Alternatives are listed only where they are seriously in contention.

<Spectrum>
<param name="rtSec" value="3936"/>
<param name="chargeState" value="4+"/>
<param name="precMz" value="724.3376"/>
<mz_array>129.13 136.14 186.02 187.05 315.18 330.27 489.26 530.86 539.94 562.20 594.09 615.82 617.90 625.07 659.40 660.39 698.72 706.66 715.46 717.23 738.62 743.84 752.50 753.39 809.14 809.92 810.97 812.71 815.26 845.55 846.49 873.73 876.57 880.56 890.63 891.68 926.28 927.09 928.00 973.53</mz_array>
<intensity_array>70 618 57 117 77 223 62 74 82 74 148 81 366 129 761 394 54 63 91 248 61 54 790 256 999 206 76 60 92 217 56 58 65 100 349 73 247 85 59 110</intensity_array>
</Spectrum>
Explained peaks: 562.20 y(5) | 659.40 y(6) +P | 330.27 y(6)++ | 845.55 y(8) +GE | 973.53 y(10) +GA | 129.13 b(2) +GA | 625.07 b(12)++ | 717.23 b(14)++ +AL | 752.50 b(15)++ +A | 809.14 b(16)++ +L | 539.94 b(16)+++ | 890.63 b(17)++ +Y | 594.09 b(17)+++ | 926.28 b(18)++ +A | 617.90 b(18)+++ | 815.26 y(17)-H2O++ | 136.14 imm. Y | 660.39 y(6) 13C | 846.49 y(8) 13C
Peptide candidates:
  GAVEHMNADHADALALYAAGAGEPGSGWR (0.99)
Modifications: none
Elemental formula: C124H184N38O41S
Precursor error: +0.4 ppm
Explained intensity: 77%
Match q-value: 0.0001
Order not fixed by the main ion series: G1-A2, V3-D12, A13-L14, G20-A21, G22-E23, G25-R29

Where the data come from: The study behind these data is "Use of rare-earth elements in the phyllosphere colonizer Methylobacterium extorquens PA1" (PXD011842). The sample was prepared from Methylorubrum extorquens PA1. Sample conditions: strain: PA1; material: bacterial cells. Digestion was done with trypsin. Precursors were fragmented using HCD; instrument: Orbitrap Fusion. Fragment m/z values are accurate only to about 0.5.